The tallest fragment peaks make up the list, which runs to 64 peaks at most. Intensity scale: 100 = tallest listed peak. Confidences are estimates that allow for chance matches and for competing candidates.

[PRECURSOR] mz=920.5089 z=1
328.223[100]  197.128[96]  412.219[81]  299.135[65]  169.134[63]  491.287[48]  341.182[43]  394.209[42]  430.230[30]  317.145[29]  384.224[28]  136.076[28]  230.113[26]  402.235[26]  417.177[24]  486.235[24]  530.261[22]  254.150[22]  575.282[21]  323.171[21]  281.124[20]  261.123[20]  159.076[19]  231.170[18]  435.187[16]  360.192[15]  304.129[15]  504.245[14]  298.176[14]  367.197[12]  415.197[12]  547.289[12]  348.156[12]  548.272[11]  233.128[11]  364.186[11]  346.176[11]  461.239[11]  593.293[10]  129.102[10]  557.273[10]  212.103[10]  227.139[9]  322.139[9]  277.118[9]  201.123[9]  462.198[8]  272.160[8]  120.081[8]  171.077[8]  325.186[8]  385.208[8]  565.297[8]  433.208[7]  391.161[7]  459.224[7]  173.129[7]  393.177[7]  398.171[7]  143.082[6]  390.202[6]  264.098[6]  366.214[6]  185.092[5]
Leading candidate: SAASLYPVL 99%
Modified residues: none
Elemental formula: C43H69N9O13
Calculated monoisotopic mass: 919.5015 Da
Error: +0.2 ppm
Explained intensity: 45%
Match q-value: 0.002
Protein: GPI-anchor transamidase component PIGS (PIGS, Q96S52)
Location: 314-322
Protein's organism: Homo sapiens
Order not fixed by the main ion series: S1-A2, V8-L9
Ion assignments:
136.08	immonium Y
159.08	b2
230.11	b3
231.17	y2
254.15	internal ASL-H2O
272.16	internal ASL
299.14	b4-H2O
317.15	b4
328.22	y3
346.18	internal SLY-H2O
360.19	internal YPV
364.19	internal SLY
402.24	a5
412.22	b5-H2O
430.23	b5
461.24	internal SLYP
491.29	y4
565.30	a6
575.28	b6-H2O
593.29	b6

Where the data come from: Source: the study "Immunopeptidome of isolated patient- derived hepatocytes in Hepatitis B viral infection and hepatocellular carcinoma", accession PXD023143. Sample species: Homo sapiens. Sample details: extract: HLA-I bound peptides (immunoprecipitation). Data were acquired on peptides that had not been treated with a protease. Tandem mass spectra were obtained on Orbitrap Fusion Lumos by means of HCD fragmentation.